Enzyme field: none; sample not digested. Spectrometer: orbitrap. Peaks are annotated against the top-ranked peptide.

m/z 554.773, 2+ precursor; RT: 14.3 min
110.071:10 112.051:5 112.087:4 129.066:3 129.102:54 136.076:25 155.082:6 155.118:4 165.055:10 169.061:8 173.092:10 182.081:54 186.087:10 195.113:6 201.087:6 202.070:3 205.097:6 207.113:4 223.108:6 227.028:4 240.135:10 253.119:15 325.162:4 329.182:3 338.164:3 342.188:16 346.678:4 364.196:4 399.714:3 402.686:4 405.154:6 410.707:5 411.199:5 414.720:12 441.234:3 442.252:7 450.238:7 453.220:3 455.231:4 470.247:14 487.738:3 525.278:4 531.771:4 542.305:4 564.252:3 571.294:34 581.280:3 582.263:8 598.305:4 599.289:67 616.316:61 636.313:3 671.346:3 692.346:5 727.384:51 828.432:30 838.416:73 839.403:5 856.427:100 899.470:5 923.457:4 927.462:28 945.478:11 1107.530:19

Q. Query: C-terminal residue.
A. That is tyrosine (Y).

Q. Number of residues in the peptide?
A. It contains 9 residues.

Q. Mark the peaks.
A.
y1 182.081
y2 253.119
y7 923.457
b2 186.087
b3 342.188
b4 470.247
b5 599.289
b6 727.384
b6++ 364.196
b7 856.427
b8 927.462
b2-NH3 169.061
b3-NH3 325.162
b4-NH3 453.220
b5-H2O 581.280
b5-NH3 582.263
b7-H2O 838.416
b7-NH3 839.403
b8-H2O++ 455.231
a4 442.252
a5 571.294
a7 828.432
a8 899.470
int(EA-CO) 173.092
int(EA) 201.087
int(KEA) 329.182
int(RQEK) 542.305
immonium R-NH3 112.087
immonium Y 136.076

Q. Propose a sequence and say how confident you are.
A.
1. GQRQEKEAY (0.99)